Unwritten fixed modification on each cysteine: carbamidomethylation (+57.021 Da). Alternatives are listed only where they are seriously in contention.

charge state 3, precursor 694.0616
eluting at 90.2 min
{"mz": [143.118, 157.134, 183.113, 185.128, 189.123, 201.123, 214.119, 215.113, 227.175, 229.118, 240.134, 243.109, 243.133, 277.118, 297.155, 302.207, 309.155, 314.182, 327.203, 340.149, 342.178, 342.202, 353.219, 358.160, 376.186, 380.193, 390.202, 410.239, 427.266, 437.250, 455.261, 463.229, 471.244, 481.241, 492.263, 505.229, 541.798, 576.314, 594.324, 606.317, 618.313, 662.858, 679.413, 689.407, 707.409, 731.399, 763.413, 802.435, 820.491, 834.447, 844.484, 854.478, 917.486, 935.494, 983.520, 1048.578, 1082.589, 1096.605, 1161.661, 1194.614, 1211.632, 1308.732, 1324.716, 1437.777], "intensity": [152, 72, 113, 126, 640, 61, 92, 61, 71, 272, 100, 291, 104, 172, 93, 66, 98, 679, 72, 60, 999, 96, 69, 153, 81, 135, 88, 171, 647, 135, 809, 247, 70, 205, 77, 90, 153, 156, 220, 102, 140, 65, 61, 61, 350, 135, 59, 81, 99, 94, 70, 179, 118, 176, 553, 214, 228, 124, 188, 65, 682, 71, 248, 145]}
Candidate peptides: {"GAGGVIPPNATLLFEVELLAV": 0.99}
Modifications: none; Calculated monoisotopic mass: 2079.1616 Da; Precursor error: +0.7 ppm; Intensity explained: 56%; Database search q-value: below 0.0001; Protein match: Peptidyl-prolyl cis-trans isomerase (H16_A2790, Q0K802); Location: 95-115; Species: Cupriavidus necator; Observed mass: 2079.163 Da; Order taken from the database: G1-G4, P7-N9, V16-L18, A20-V21
Assigned peaks: 189.123: y2 | 214.119: internal-GGV | 215.113: a4 | 243.109: b4 | 302.207: y3 | 309.155: internal-PPN | 314.182: a5 | 327.203: internal-GGVI | 340.149: internal-EVE-H2O | 342.178: b5 | 342.202: internal-VEL | 358.160: internal-EVE | 376.186: internal-FEV | 380.193: internal-PPNA | 390.202: internal-LFE | 427.266: a6 | 437.250: b6-H2O | 455.261: b6 | 471.244: internal-EVEL | 481.241: internal-PPNAT | 505.229: internal-FEVE | 594.324: internal-PPNATL | 763.413: b9 | 834.447: b10 | 917.486: b11-H2O | 935.494: b11 | 1048.578: b12 | 1161.661: b13 | 1308.732: b14 | 1437.777: b15

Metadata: Species of origin: Cupriavidus necator H16. Recorded for this sample: strain: H16 (DSM 428); genome: GCA_000009285.2; material: whole cells; setting: chemostat steady state; medium: minimal medium, ammonium limitation (fructose carbon source); dilution rate: 0.20 per hour. Cleaved with trypsin. How were the spectra acquired? On Q Exactive HF, using HCD.